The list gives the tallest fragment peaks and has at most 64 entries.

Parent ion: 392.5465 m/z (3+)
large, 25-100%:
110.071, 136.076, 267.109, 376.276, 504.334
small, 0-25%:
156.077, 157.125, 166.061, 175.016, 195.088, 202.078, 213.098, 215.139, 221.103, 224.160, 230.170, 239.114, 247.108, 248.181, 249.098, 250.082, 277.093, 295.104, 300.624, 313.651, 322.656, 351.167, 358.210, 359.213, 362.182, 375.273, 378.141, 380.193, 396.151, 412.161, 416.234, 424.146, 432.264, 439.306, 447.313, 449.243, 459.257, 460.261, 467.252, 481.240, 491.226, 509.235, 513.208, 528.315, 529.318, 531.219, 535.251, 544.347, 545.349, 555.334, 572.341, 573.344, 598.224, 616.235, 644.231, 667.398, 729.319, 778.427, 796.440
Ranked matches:
1. LEHEYGAK(tmt) (0.99)
Mods: a TMT 6/10/11-plex tag on K8; Formula: C50[13C]4H83N12[15N]O16; Theoretical neutral mass: 1174.6185 Da; Cleavages seen: 6 of 7; Neutral mass: 1174.618 Da; Order taken from the database: L1-E2
Assigned peaks: 110.07 -> immonium H, 136.08 -> immonium Y, 215.14 -> a2, 224.16 -> y2²⁺, 230.17 -> whole tag, 239.11 -> internal-EH-CO, 249.10 -> internal-EH-H2O, 267.11 -> internal-EH, 362.18 -> b3-H2O, 376.28 -> y1, 378.14 -> internal-EHE-H2O, 380.19 -> b3, 396.15 -> internal-EHE, 447.31 -> y2, 467.25 -> y6²⁺, 481.24 -> a4, 491.23 -> b4-H2O, 504.33 -> y3, 509.24 -> b4, 667.40 -> y4, 729.32 -> b6, 778.43 -> y5-H2O, 796.44 -> y5

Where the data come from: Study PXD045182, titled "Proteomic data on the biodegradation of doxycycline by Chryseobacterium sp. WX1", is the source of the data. Sample origin: Chryseobacterium sp. P567. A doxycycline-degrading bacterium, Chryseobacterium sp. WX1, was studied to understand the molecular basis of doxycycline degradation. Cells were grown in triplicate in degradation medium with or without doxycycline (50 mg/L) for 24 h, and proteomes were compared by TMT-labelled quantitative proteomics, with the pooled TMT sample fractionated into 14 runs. Conditions of this sample: strain: WX1; material: cells; time: 24 h; medium: doxycycline degradation medium. Enzyme used for proteolysis: trypsin. Peptides were fragmented with HCD and the spectra were recorded on Orbitrap Exploris 480.